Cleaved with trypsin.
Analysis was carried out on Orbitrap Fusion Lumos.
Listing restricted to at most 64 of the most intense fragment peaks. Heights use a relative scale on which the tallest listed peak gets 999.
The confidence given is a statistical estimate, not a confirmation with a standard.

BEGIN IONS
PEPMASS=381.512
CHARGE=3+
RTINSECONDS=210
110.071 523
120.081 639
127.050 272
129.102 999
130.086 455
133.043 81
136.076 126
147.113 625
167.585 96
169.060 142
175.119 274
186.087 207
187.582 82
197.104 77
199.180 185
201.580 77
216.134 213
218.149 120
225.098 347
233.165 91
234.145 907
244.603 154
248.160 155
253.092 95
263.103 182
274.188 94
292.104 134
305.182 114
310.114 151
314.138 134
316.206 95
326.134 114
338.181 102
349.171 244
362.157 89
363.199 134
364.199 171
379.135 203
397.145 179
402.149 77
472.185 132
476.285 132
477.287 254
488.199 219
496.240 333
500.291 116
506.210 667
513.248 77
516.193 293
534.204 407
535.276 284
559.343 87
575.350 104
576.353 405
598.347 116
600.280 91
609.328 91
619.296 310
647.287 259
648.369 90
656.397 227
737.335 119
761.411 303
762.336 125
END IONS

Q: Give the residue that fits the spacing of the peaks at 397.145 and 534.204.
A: The observed gap, 137.059, agrees with the residue mass of histidine (H), 137.059.

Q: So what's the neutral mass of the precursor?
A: The neutral mass is 1141.514 Da, from (m/z − 1.00728) × 3.

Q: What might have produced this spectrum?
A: GDHSHLFDSK
Confidence: firm

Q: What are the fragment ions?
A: 147.113 [y1] | 234.145 [y2] | 349.171 [y3] | 496.240 [y4] | 609.328 [y5] | 310.114 [b3] | 397.145 [b4] | 534.204 [b5] | 647.287 [b6] | 129.102 [y1-H2O] | 130.086 [y1-NH3] | 216.134 [y2-H2O] | 292.104 [b3-H2O] | 379.135 [b4-H2O] | 516.193 [b5-H2O] | 506.210 [a5] | 619.296 [a6] | 338.181 [int(SHL)] | 362.157 [int(HSH)] | 513.248 [int(HLFD)] | 110.071 [H immonium] | 120.081 [F immonium]

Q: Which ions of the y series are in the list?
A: y1, y2, y3, y4 and y5.

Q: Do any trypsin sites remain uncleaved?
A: No missed sites.